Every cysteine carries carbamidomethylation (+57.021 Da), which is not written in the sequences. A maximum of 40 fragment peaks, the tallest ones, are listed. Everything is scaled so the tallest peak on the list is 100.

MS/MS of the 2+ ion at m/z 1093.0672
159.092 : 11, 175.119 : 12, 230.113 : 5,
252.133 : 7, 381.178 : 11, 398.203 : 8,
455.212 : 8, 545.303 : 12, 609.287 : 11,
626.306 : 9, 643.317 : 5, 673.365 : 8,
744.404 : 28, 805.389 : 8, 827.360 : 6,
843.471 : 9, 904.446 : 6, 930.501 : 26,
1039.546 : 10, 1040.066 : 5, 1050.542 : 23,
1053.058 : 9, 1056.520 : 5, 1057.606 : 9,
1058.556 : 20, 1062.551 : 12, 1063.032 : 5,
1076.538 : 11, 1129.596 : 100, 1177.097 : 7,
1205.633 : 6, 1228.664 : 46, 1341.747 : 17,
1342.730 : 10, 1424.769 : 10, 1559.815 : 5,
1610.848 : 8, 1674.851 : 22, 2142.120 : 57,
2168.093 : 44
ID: K[+43.0058]PELDAM[+15.9949]LVAQSVAQQLER [leaning]; or [+43.0058]-KPELDAM[+15.9949]LVAQSVAQQLER [doubtful]
Protein match: Small ribosomal subunit protein uS3 (rpsC, Q9HWE1)
Location: 108-126
Species: Pseudomonas aeruginosa
Precursor neutral mass: 2184.120 Da
Fragment ions for the first candidate: 175.119 [y1], 545.303 [y4], 673.365 [y5], 744.404 [y6], 843.471 [y7], 930.501 [y8], 1058.556 [y9], 1129.596 [y10], 1228.664 [y11], 1341.747 [y12], 1559.815 [y14], 1674.851 [y15], 398.203 [b3], 626.306 [b5], 1610.848 [y15-64], 252.133 [b2-17], 381.178 [b3-17], 609.287 [b5-17], 827.360 [b7-17], 455.212 [internal PELD]

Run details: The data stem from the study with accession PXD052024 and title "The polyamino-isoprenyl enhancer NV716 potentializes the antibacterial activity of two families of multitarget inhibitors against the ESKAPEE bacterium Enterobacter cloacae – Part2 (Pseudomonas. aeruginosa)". Species sampled: Pseudomonas aeruginosa BWHPSA046. Sample details: strain: PAO1; material: total cell lysate; extract: streptavidin enrichment of desthiobiotin-clicked proteins. Protease: trypsin. Data acquired on Q Exactive Plus. Charge deconvolution was applied to those fragments whose charge was readable.